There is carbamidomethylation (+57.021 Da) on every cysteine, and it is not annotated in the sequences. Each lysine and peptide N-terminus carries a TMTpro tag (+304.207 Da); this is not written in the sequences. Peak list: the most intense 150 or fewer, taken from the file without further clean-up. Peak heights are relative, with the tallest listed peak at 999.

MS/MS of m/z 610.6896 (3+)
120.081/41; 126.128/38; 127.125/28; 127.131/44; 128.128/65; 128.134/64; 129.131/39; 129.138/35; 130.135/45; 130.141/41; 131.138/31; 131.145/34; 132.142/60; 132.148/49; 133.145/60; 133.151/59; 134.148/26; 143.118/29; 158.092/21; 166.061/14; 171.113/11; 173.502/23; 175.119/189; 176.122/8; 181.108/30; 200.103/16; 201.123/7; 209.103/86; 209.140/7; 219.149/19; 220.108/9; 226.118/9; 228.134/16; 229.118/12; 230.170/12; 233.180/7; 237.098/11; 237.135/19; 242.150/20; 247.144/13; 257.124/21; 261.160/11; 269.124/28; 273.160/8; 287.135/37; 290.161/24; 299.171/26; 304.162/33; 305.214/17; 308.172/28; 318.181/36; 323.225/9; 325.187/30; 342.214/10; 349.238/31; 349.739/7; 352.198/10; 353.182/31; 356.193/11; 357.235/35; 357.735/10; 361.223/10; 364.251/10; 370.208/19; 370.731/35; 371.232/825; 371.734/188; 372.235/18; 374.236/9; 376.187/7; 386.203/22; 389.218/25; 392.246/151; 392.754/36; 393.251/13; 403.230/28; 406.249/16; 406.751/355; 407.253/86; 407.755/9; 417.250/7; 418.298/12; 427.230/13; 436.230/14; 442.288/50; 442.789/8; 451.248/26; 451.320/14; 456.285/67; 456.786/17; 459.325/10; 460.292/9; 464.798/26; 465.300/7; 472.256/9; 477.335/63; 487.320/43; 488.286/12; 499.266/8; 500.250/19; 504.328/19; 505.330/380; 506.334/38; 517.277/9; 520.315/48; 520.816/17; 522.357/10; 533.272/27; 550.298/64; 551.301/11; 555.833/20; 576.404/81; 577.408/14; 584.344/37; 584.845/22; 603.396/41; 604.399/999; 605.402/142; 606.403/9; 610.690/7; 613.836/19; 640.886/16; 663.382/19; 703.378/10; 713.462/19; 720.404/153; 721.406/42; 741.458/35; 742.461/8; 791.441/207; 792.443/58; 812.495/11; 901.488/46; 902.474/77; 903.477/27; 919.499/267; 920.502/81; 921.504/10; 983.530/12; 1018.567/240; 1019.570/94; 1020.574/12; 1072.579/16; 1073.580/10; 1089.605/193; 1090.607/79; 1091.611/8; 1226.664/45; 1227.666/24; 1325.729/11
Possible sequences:
1) SIVHAVQAGIFVER	almost certain, 99%
Modified residues: only the fixed ones; Molecular formula: C77[13C]7H137N21[15N]2O22; Monoisotopic mass: 1829.0484 Da; Intensity explained: 91%; Bonds covered: 13 of 13; Precursor neutral mass: 1829.047 Da
Peak identities: 120.081 -> imm. F; 126.128 -> reporter; 127.125 -> reporter; 127.131 -> reporter; 128.128 -> reporter; 128.134 -> reporter; 129.131 -> reporter; 129.138 -> reporter; 130.135 -> reporter; 130.141 -> reporter; 131.138 -> reporter; 131.145 -> reporter; 132.142 -> reporter; 132.148 -> reporter; 133.145 -> reporter; 133.151 -> reporter; 134.148 -> reporter; 143.118 -> int(AV-CO); 158.092 -> y1-NH3; 171.113 -> int(AV); 175.119 -> y1; 176.122 -> y1 13C; 181.108 -> int(HA-CO); 200.103 -> int(QA); 201.123 -> int(VE-CO); 209.103 -> int(HA); 209.140 -> int(VH-CO); 219.149 -> int(FV-CO); 228.134 -> int(VQ); 229.118 -> int(VE); 237.135 -> int(VH); 242.150 -> int(AGI); 247.144 -> int(FV); 257.124 -> int(QAG); 261.160 -> int(IF); 287.135 -> y2-NH3; 299.171 -> int(AVQ); 304.162 -> y2; 305.214 -> cleaved tag; 308.172 -> int(VHA); 318.181 -> int(GIF); 356.193 -> int(VQAG); 364.251 -> a1; 370.208 -> int(AVQA); 371.232 -> b4++; 371.734 -> b4++ 13C; 372.235 -> b4++ 13C2; 376.187 -> int(FVE); 386.203 -> y3-NH3; 389.218 -> int(AGIF); 392.246 -> b1; 393.251 -> b1 13C; 403.230 -> y3; 406.751 -> b5++; 407.253 -> b5++ 13C; 407.755 -> b5++ 13C2; 417.250 -> int(GIFV); 436.230 -> int(HAVQ); 451.248 -> y8-H2O++; 456.285 -> b6++; 456.786 -> b6++ 13C; 477.335 -> a2; 487.320 -> b2-H2O; 505.330 -> b2; 506.334 -> b2 13C; 520.315 -> b7++; 520.816 -> b7++ 13C; 533.272 -> y4-NH3; 550.298 -> y4; 551.301 -> y4 13C; 555.833 -> b8++; 576.404 -> a3; 577.408 -> a3 13C; 584.344 -> b9++; 584.845 -> b9++ 13C; 604.399 -> b3; 605.402 -> b3 13C; 606.403 -> b3 13C2; 610.690 -> p+++; 613.836 -> y11++; 640.886 -> b10++; 663.382 -> y5; 703.378 -> y6-NH3; 713.462 -> a4; 720.404 -> y6; 721.406 -> y6 13C; 741.458 -> b4; 742.461 -> b4 13C; 791.441 -> y7; 792.443 -> y7 13C; 812.495 -> b5; 901.488 -> y8-H2O; 902.474 -> y8-NH3; 903.477 -> y8-NH3 13C; 919.499 -> y8; 920.502 -> y8 13C; 921.504 -> y8 13C2; 1018.567 -> y9; 1019.570 -> y9 13C; 1020.574 -> y9 13C2; 1072.579 -> y10-NH3; 1073.580 -> y10-NH3 13C; 1089.605 -> y10; 1090.607 -> y10 13C; 1091.611 -> y10 13C2; 1226.664 -> y11; 1227.666 -> y11 13C; 1325.729 -> y12

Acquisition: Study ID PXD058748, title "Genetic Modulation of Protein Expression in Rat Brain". The biological material was derived from Rattus norvegicus. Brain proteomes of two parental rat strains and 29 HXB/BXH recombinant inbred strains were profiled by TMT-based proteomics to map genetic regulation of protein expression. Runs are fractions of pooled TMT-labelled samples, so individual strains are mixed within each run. Sample conditions: material: whole brain. Digestion enzyme: trypsin. The mass spectrometer used was Orbitrap Fusion, with HCD as the fragmentation method.